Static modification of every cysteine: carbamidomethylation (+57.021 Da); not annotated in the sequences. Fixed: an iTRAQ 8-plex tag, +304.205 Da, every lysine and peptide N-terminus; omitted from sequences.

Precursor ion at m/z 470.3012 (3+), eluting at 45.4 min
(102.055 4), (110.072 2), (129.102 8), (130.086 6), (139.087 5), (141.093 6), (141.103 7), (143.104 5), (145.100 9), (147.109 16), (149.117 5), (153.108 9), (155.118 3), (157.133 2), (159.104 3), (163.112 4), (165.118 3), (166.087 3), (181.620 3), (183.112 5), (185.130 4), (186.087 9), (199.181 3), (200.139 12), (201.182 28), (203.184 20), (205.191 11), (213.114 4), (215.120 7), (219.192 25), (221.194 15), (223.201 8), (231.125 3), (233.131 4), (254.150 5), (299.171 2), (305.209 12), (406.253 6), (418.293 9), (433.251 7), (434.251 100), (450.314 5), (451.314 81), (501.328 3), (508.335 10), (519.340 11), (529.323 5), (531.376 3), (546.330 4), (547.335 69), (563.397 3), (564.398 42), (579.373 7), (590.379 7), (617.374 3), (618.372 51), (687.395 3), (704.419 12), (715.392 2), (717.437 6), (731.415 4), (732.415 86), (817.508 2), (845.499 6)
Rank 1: ELANILK
Certainty: high, 95%
Molecular formula: C50[13C]14H113N15[15N]2O17
Calculated monoisotopic mass: 1407.8911 Da
Matched intensity: 62%
Bonds covered: 6 of 6
Ions assigned: y1 at 451.31, y2 at 564.40, b1 at 434.25, b2 at 547.34, b3 at 618.37, b4 at 732.42, b5 at 845.50, b2-H2O at 529.32, b4-NH3 at 715.39, a1 at 406.25, a2 at 519.34, a3 at 590.38, a4 at 704.42, a5 at 817.51, internal-AN at 186.09, internal-LAN at 299.17, imm. E at 102.06, cleaved tag at 305.21

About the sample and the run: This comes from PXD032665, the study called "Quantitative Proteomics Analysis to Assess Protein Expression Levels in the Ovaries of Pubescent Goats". The sample derives from Capra hircus. Recorded for this sample: strain: Anhui white goat; material: ovary; itraq mix: prepubertal and pubertal ovaries. Protease for the digest: trypsin. Run on Q Exactive HF.